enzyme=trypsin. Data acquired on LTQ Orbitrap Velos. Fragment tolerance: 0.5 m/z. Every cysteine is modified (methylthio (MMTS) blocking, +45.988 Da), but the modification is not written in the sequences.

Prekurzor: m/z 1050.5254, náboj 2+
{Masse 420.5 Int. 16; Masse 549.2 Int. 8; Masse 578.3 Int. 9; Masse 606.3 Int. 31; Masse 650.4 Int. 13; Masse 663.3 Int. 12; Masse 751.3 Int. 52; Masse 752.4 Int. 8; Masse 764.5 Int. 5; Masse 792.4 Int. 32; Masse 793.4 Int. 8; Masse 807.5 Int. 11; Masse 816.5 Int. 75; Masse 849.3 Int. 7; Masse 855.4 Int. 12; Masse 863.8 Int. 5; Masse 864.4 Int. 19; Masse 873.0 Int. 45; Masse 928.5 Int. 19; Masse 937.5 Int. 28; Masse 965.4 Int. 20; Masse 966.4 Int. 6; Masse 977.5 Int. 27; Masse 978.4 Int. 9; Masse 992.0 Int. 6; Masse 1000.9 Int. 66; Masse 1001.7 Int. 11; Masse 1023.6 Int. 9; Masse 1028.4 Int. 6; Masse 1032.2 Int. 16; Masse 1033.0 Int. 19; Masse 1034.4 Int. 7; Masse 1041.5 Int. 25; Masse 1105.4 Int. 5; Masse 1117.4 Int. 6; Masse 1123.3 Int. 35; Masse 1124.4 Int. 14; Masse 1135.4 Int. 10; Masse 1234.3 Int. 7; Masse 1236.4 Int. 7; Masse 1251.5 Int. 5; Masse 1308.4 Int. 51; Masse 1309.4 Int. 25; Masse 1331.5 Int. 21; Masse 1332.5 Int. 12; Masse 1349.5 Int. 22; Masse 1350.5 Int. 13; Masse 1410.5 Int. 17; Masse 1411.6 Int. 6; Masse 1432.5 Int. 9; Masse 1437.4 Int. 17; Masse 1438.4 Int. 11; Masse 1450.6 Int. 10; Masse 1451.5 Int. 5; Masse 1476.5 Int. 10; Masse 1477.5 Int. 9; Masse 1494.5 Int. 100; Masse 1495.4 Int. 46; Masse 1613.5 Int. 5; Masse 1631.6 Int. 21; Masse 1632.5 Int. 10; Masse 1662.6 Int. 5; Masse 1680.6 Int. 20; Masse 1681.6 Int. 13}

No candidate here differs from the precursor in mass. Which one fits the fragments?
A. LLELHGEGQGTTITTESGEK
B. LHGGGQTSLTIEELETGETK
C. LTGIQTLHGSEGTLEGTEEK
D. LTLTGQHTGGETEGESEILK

Answer A: LLELHGEGQGTTITTESGEK. Series b and y, matched ions: 26 for A, 1 for B, 3 for C and 7 for D.

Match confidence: 99%
Explained peaks:
| m/z | ion |
|---|---|
| 1494.5 | y15 |
| 816.5 | y16++ |
| 751.3 | y7 |
| 1308.4 | y13 |
| 1495.4 | y15 isotope |
| 873.0 | y17++ |
| 1123.3 | y11 |
| 792.4 | b7 |
| 606.3 | b5 |
| 937.5 | y18++ |
| 977.5 | b9 |
| 1041.5 | precursor-H2O++ |
| 1309.4 | y13 isotope |
| 1349.5 | b13 |
| 1331.5 | b13-H2O |
| 1631.6 | y16 |
| 965.4 | y9 |
| 1680.6 | b16 |
| 928.5 | y18-H2O++ |
| 864.4 | y8 |
| 1437.4 | y14 |
| 1124.4 | y11 isotope |
| 1350.5 | b13 isotope |
| 1681.6 | b16 isotope |
| 650.4 | y6 |
| 663.3 | b6 |
| 1332.5 | b13-H2O isotope |
| 1438.4 | y14 isotope |
| 1632.5 | y16 isotope |
| 1476.5 | y15-H2O |
| 1135.4 | b11 |
| 1450.6 | b14 |
| 978.4 | b9 isotope |
| 578.3 | a5 |
| 1432.5 | b14-H2O |
| 1477.5 | y15-H2O isotope |
| 549.2 | y5 |
| 793.4 | b7 isotope |
| 752.4 | y7 isotope |
| 849.3 | b8 |
| 1236.4 | b12 |
| 1034.4 | b10 |
| 1234.3 | y12-NH3 |
| 966.4 | y9 isotope |
| 1117.4 | b11-H2O |
| 1662.6 | b16-H2O |
| 1251.5 | y12 |
| 863.8 | y17-H2O++ |
| 1105.4 | y11-H2O |
| 1451.5 | b14 isotope |
| 1613.5 | y16-H2O |
| 764.5 | a7 |